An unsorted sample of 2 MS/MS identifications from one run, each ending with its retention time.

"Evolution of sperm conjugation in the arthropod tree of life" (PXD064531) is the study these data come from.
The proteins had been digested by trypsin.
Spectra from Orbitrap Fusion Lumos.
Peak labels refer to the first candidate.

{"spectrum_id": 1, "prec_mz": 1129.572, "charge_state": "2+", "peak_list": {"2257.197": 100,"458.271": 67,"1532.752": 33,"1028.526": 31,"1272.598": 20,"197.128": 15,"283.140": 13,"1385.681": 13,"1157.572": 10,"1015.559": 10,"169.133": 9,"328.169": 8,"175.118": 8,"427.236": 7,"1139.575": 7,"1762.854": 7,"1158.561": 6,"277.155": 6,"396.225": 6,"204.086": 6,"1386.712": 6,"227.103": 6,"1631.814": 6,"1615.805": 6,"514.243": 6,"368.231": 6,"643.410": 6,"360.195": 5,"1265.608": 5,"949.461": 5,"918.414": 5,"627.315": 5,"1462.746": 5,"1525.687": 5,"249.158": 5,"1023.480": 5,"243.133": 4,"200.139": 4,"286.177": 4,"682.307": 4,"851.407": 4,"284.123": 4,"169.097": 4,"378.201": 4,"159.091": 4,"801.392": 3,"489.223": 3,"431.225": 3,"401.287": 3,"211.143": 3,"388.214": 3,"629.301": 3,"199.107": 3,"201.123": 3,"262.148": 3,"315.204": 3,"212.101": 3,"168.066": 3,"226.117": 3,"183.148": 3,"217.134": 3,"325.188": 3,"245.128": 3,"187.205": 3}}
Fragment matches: {"175.118": "y1", "262.148": "y2", "458.271": "y4", "1028.526": "y10", "1157.572": "y11", "1272.598": "y12", "1385.681": "y13", "1532.752": "y14", "1631.814": "y15", "1762.854": "y16", "627.315": "b6", "245.128": "y2-NH3", "1139.575": "y11-H2O", "284.123": "GEP internal", "328.169": "PVM internal", "427.236": "PVMV internal"}
Interpretation: IGEPVMVFLDEPTTGVDPVSR
Probability correct: 0.98
RT: 105.0 min

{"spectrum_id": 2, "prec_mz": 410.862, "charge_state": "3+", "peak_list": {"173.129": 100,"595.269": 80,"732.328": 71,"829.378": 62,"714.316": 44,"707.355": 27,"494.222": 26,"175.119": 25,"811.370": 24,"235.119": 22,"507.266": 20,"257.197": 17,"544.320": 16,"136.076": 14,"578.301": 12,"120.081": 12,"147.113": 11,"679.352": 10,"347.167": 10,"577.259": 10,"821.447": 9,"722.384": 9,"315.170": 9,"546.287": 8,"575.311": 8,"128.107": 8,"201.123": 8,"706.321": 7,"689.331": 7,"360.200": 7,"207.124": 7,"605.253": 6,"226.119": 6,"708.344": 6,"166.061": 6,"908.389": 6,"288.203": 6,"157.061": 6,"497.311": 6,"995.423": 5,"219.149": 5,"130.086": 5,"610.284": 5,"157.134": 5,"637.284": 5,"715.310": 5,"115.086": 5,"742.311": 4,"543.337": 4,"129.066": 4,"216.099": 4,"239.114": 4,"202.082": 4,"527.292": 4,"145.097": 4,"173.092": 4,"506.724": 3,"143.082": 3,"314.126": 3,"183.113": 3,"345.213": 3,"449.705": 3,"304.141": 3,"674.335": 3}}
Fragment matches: {"175.119": "y1", "494.222": "y4", "595.269": "y5", "732.328": "y6", "829.378": "y7", "201.123": "b2", "315.170": "b3", "577.259": "y5-H2O", "714.316": "y6-H2O", "811.370": "y7-H2O", "449.705": "y8-H2O++", "506.724": "y9-H2O++", "183.113": "b2-H2O", "908.389": "b9-NH3", "173.129": "a2", "202.082": "NS internal", "207.124": "PH-CO internal", "235.119": "PH internal", "239.114": "HT internal"}
Interpretation: SINSPHTGMMR
Probability correct: 0.99
RT: 36.5 min